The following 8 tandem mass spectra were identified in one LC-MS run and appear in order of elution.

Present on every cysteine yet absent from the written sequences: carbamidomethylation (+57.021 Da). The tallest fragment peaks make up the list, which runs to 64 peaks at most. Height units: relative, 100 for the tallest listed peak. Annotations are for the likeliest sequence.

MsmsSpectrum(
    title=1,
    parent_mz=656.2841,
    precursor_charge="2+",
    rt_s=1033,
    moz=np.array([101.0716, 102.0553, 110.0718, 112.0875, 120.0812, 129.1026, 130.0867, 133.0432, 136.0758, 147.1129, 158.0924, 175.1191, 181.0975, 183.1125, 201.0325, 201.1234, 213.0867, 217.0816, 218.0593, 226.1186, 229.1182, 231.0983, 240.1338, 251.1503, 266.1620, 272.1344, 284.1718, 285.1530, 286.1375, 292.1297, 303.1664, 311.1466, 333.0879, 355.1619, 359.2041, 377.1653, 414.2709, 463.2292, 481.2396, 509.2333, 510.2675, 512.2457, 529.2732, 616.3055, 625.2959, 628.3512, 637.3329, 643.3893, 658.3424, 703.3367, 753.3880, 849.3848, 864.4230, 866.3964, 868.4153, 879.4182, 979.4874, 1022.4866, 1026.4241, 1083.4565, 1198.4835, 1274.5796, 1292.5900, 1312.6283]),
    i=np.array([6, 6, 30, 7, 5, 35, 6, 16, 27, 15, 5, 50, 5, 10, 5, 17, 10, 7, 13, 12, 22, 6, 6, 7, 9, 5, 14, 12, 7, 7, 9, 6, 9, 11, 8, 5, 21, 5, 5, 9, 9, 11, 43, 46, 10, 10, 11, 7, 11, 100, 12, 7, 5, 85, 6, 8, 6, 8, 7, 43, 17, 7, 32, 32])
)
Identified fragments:
- 175.1191: y1 +R
- 529.2732: y4 +PQE
- 616.3055: y5 +S
- 703.3367: y6 +S
- 866.3964: y7 +Y
- 1026.4241: y8 +C
- 1083.4565: y9 +G
- 1198.4835: y10 +D
- 229.1182: b2 +LD
- 286.1375: b3 +G
- 158.0924: y1-NH3
- 512.2457: y4-NH3
- 849.3848: y7-NH3
- 201.1234: a2
- 218.0593: GC internal
- 226.1186: PQ internal
- 333.0879: DGC internal
- 355.1619: PQE internal
- 101.0716: Imm-Q
- 102.0553: Imm-E
- 112.0875: Imm-R-NH3
- 133.0432: Imm-C(cam)
- 136.0758: Imm-Y
Suggested sequence: LDGCYSSPQER (0.99)
Neutral mass: 1310.554 Da; Order not fixed by the main ion series: P8-E10

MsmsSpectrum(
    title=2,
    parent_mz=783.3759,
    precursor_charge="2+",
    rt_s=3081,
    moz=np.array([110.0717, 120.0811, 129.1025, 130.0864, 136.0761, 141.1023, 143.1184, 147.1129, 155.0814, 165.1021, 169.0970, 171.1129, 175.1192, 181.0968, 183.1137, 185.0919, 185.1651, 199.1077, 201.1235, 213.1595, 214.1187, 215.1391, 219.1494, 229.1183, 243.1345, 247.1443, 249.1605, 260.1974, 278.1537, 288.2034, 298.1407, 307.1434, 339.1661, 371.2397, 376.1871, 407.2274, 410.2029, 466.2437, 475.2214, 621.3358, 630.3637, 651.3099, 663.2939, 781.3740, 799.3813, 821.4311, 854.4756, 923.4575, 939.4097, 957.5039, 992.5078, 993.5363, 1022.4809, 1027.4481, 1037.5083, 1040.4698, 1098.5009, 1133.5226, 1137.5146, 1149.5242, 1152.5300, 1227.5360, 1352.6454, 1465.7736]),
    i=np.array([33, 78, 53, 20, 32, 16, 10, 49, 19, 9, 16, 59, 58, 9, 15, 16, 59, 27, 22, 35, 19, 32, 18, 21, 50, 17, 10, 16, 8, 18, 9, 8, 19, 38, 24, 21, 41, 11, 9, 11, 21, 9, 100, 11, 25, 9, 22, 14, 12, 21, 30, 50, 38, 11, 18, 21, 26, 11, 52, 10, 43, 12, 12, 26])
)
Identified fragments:
- 147.1129: y1 +K
- 278.1537: y2 +M
- 663.2939: y5 +PCQ
- 939.4097: y7 +FE
- 1040.4698: y8 +T
- 1137.5146: y9 +P
- 213.1595: b2 +LV
- 129.1025: y1-H2O
- 130.0864: y1-NH3
- 185.1651: a2
- 475.2214: PTFE internal
- 120.0811: Imm-F
Suggested sequence: LVTDPTFEPCQMK (0.90)
Species: Ovis aries; Neutral mass: 1564.737 Da; Order not fixed by the main ion series: L1-V2, T3-D4, F7-E8, P9-Q11

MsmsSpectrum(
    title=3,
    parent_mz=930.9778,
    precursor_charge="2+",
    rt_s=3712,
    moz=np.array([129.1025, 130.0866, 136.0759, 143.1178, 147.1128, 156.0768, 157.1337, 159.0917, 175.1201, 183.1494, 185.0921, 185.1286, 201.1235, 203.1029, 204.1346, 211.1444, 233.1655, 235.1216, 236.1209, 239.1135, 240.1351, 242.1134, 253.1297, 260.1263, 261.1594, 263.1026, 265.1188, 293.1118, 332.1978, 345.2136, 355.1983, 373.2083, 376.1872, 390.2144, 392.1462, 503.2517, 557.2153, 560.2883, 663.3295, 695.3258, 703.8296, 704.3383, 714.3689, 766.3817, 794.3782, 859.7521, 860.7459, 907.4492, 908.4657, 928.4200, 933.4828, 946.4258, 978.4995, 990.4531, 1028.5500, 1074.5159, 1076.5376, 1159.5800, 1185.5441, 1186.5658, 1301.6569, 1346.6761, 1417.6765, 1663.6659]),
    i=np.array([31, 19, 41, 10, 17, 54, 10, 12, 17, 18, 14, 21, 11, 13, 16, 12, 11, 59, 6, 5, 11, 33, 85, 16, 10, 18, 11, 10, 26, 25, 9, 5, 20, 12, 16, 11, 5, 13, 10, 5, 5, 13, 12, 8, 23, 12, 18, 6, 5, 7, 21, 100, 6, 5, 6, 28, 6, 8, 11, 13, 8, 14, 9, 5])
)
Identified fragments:
- 147.1128: y1 +K
- 204.1346: y2 +G
- 390.2144: y3 +W
- 946.4258: y8
- 1074.5159: y9 +K
- 1301.6569: y11 +VQ
- 185.1286: b2 +AL
- 332.1978: b3 +F
- 129.1025: y1-H2O
- 130.0866: y1-NH3
- 928.4200: y8-H2O
- 157.1337: a2
- 376.1872: FLD internal
- 159.0917: Imm-W
Suggested sequence: ALFLDVQKPSQDEWGK (0.99)
Neutral mass: 1859.941 Da; Order not fixed by the main ion series: A1-L2, L4-D5, V6-Q7, P9-E13

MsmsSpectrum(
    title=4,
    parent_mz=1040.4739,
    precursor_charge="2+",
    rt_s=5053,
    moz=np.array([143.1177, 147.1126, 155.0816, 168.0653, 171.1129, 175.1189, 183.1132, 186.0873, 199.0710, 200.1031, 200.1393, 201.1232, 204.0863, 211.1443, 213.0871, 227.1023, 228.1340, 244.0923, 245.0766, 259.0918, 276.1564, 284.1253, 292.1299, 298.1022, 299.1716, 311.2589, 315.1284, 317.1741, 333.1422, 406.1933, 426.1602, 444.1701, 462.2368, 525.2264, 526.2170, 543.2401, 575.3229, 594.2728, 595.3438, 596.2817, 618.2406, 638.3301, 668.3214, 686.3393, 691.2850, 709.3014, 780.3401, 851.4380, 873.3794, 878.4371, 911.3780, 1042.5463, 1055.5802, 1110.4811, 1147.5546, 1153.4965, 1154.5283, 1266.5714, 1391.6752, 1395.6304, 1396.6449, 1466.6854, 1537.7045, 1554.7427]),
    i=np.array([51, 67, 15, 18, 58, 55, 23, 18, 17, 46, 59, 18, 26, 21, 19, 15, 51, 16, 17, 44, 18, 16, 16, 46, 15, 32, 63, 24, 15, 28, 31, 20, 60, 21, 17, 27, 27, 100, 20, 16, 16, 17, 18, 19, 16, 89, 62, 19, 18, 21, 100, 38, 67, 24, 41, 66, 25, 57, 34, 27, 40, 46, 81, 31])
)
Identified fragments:
- 147.1126: y1 +K
- 406.1933: y4 +SGD
- 594.2728: y6 +TS
- 709.3014: y7 +D
- 780.3401: y8 +A
- 911.3780: y9 +M
- 1153.4965: y11 +LE
- 1395.6304: y13 +EI
- 1537.7045: y15 +AA
- 245.0766: b2 +ED
- 444.1701: b4 +AQ
- 543.2401: b5 +V
- 691.2850: y7-H2O
- 298.1022: b3-H2O
- 426.1602: b4-H2O
- 525.2264: b5-H2O
- 526.2170: b5-NH3
- 143.1177: VA-CO internal
- 171.1129: VA internal
- 200.1031: AQ internal
- 200.1393: QV-CO internal
- 228.1340: QV internal
- 299.1716: AQV internal
- 315.1284: DAQ internal
- 333.1422: TSSG internal
- 1396.6449: y13 13C
Suggested sequence: EDAQVAAEILEMADTSSGDK (0.99)
Neutral mass: 2078.933 Da; Order not fixed by the main ion series: E1-D2, A3-Q4, E8-I9, L10-E11, T15-S16, S17-D19

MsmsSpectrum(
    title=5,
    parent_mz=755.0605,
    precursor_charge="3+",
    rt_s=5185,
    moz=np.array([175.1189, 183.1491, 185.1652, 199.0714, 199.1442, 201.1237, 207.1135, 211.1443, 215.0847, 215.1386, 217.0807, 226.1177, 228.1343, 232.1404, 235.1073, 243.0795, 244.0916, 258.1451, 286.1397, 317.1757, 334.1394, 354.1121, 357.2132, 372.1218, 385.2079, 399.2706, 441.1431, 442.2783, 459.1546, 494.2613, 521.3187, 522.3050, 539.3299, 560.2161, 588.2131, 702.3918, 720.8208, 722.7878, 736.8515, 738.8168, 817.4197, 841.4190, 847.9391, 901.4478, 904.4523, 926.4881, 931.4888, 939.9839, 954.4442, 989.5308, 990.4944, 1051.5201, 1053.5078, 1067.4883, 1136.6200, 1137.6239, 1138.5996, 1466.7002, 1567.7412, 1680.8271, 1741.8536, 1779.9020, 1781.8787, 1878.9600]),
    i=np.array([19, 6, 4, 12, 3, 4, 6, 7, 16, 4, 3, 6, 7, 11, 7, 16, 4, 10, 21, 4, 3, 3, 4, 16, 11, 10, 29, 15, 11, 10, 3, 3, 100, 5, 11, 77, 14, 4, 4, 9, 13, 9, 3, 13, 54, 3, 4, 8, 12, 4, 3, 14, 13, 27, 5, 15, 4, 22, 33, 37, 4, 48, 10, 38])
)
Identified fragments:
- 175.1189: y1 +R
- 1067.4883: y10
- 1466.7002: y13 +GWR
- 1567.7412: y14 +T
- 1680.8271: y15 +L
- 1779.9020: y16 +V
- 1878.9600: y17 +V
- 939.9839: y17++
- 286.1397: b3 +GDI
- 385.2079: b4 +V
- 258.1451: a3
- 357.2132: a4
Suggested sequence: GDIVVVLTGWRPGSGFTNTMR (0.90)
Neutral mass: 2262.160 Da; Order not fixed by the main ion series: G1-I3, G9-R11, P12-M20

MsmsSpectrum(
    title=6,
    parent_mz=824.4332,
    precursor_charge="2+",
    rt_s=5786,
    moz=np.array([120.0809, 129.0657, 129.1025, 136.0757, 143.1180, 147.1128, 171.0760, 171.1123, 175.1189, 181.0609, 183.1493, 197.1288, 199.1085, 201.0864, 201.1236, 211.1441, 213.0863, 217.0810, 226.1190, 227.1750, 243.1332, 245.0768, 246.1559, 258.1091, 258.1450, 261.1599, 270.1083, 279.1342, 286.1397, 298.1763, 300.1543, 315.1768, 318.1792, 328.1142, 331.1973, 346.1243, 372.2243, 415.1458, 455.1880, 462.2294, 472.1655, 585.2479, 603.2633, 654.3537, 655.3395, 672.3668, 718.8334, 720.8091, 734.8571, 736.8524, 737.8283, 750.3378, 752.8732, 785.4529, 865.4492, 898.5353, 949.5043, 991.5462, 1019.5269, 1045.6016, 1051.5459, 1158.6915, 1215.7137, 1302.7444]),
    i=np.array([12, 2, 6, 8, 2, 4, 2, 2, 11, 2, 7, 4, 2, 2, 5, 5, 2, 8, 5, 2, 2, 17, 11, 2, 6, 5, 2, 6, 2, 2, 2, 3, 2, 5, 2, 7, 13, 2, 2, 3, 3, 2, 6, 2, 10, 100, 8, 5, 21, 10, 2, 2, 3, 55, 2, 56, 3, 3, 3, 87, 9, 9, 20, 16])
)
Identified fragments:
- 175.1189: y1 +R
- 246.1559: y2 +A
- 462.2294: y4 +SE
- 672.3668: y6 +PL
- 785.4529: y7 +L
- 898.5353: y8 +L
- 1045.6016: y9 +F
- 1158.6915: y10 +L
- 1215.7137: y11 +G
- 1302.7444: y12 +S
- 245.0768: b2 +DE
- 346.1243: b3 +T
- 603.2633: b6 +SGL
- 750.3378: b7 +F
- 654.3537: y6-H2O
- 655.3395: y6-NH3
- 328.1142: b3-H2O
- 415.1458: b4-H2O
- 472.1655: b5-H2O
- 585.2479: b6-H2O
- 217.0810: a2
- 143.1180: GL-CO internal
- 171.1123: GL internal
- 183.1493: LP-CO internal
- 201.0864: EA internal
- 201.1236: LS internal
- 211.1441: LP internal
- 227.1750: LL internal
- 258.1450: SGL internal
- 261.1599: LF internal
- 298.1763: PLS internal
- 318.1792: GLF internal
- 120.0809: Imm-F
Suggested sequence: DETSGLFLLPLSEAR (0.99)
Neutral mass: 1646.852 Da; Order not fixed by the main ion series: D1-E2, P10-L11, S12-E13

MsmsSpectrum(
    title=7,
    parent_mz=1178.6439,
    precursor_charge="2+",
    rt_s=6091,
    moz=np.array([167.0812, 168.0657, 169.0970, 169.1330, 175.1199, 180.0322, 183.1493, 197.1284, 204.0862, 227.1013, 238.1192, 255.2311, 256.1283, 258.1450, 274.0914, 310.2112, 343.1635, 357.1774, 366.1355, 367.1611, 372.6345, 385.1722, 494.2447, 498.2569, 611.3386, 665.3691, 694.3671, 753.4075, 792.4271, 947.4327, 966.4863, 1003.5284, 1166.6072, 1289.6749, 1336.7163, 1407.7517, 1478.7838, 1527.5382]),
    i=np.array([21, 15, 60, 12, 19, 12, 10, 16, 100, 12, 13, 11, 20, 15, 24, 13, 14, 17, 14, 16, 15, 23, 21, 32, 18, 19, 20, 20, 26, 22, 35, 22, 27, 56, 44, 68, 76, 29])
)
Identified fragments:
- 792.4271: y6
- 966.4863: y8 +SS
- 1166.6072: y10 +LS
- 1336.7163: y12 +GI
- 1407.7517: y13 +A
- 1478.7838: y14 +A
- 169.0970: b2 +AP
- 238.1192: PAS-H2O internal
- 256.1283: PAS internal
- 385.1722: PASE internal
- 498.2569: PASEL internal
- 611.3386: PASELL internal
Suggested sequence: APVPASELLAAGILSSSQFEQLK (0.90)
Neutral mass: 2355.273 Da; Order not fixed by the main ion series: A1-P2, V3-L9, G12-I13, L14-S15, Q18-K23

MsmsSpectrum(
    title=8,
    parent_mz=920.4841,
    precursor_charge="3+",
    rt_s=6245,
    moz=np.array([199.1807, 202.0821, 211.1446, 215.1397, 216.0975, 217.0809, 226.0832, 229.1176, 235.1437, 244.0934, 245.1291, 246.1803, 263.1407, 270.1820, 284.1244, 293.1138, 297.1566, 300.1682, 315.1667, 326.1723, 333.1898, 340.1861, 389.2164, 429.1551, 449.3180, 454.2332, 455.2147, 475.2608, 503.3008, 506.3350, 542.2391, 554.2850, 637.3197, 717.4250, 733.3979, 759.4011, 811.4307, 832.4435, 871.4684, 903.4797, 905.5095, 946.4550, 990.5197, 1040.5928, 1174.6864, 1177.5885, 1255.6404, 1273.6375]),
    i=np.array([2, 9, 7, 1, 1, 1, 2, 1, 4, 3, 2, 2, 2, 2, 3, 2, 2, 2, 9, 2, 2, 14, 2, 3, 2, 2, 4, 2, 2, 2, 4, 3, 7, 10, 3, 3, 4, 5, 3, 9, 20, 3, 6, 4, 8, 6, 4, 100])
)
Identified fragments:
- 333.1898: y3 +TGR
- 503.3008: y5 +GL
- 717.4250: y7 +TL
- 832.4435: y8 +D
- 903.4797: y9 +A
- 990.5197: y10 +S
- 1273.6375: y13 +PGE
- 637.3197: y13++
- 202.0821: b2 +SN
- 315.1667: b3 +L
- 871.4684: b9
- 1255.6404: y13-H2O
- 297.1566: b3-H2O
- 454.2332: b5-NH3
- 211.1446: IP internal
- 215.1397: TL internal
- 217.0809: ES internal
- 270.1820: LVG internal
- 284.1244: PGE internal
- 293.1138: EY internal
- 340.1861: PLE internal
Suggested sequence: SNLVGMGVIPLEYLPGESADTLGLTGR (0.90)
Neutral mass: 2758.430 Da; Order not fixed by the main ion series: S1-N2, V4-I9, P10-L14, P15-E17, T21-L22, G23-L24, T25-R27

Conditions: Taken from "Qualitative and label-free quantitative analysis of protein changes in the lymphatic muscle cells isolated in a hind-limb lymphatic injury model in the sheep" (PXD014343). The sample is from Ovis aries. Conditions of this sample: material: primary lymphatic muscle cells (cultured); medium: DMEM high glucose with 10% fetal bovine serum; pooling: cells pooled from three sheep by leg of origin. The protease used was trypsin. Acquisition was done on Q Exactive.